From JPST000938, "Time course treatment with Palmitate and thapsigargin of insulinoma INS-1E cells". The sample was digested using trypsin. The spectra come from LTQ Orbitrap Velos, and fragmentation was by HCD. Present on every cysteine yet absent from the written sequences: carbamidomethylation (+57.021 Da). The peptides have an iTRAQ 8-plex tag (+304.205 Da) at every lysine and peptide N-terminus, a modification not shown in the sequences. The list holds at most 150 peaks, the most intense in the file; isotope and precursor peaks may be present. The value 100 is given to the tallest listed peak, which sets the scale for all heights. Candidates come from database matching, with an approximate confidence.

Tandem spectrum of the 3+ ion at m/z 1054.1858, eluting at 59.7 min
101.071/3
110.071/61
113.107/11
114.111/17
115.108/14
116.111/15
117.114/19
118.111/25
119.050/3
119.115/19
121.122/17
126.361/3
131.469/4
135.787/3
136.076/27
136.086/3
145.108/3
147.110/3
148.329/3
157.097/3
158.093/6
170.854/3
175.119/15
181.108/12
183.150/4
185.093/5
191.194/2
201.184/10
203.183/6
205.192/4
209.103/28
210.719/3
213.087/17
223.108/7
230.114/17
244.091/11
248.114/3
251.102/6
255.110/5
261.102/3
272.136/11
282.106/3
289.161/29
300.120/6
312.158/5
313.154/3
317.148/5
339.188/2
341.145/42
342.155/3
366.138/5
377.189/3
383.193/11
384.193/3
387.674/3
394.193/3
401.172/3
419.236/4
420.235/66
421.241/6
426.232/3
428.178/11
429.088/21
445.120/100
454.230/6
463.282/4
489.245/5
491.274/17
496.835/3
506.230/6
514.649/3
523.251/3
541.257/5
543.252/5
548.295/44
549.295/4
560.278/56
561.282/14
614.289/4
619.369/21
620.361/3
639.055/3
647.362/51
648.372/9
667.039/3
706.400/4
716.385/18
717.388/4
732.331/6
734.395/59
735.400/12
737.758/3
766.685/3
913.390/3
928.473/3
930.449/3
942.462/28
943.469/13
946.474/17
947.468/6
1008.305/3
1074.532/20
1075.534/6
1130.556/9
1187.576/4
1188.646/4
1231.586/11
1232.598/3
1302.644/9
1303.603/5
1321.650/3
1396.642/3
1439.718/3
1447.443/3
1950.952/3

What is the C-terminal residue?
Residue: arginine (R).

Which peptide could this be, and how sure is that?
- DAGVSPDQISYVNAHATSTPLGDAAENR, 0.99

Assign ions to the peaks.
y1 +R 175.119
y2 +N 289.161
y4 +AE 489.245
y5 +A 560.278
y7 +GD 732.331
y9 +PL 942.462
y11 +ST 1130.556
y12 +T 1231.586
y13 +A 1302.644
b1 +D 420.235
b2 +A 491.274
b3 +G 548.295
b4 +V 647.362
b5 +S 734.395
b7 +PD 946.474
b8 +Q 1074.532
y1-NH3 158.093
y2-NH3 272.136
y3-NH3 401.172
y5-NH3 543.252
b5-H2O 716.385
b7-H2O 928.473
a2 463.282
a4 619.369
a5 706.400
internal GV 157.097
internal AH-CO 181.108
internal SP 185.093
internal AH 209.103
internal PD 213.087
internal SY-CO 223.108
internal DQ 244.091
internal SY 251.102
internal SPD-H2O 282.106
internal SPD 300.120
internal PDQ 341.145
internal PLGD 383.193
internal SPDQ 428.178
internal PDQI 454.230
internal PDQIS 541.257
Q immonium 101.071
H immonium 110.071
Y immonium 136.076
tag reporter 113.107
tag reporter 114.111
tag reporter 115.108
tag reporter 116.111
tag reporter 117.114
tag reporter 118.111
tag reporter 119.115
tag reporter 121.122
internal PLGD iso1 384.193
b1 iso1 421.241
b3 iso1 549.295
y5 iso1 561.282
a4 iso1 620.361
b4 iso1 648.372
b5-H2O iso1 717.388
b5 iso1 735.400
y9 iso1 943.469
b7 iso1 947.468
b8 iso1 1075.534
y12 iso1 1232.598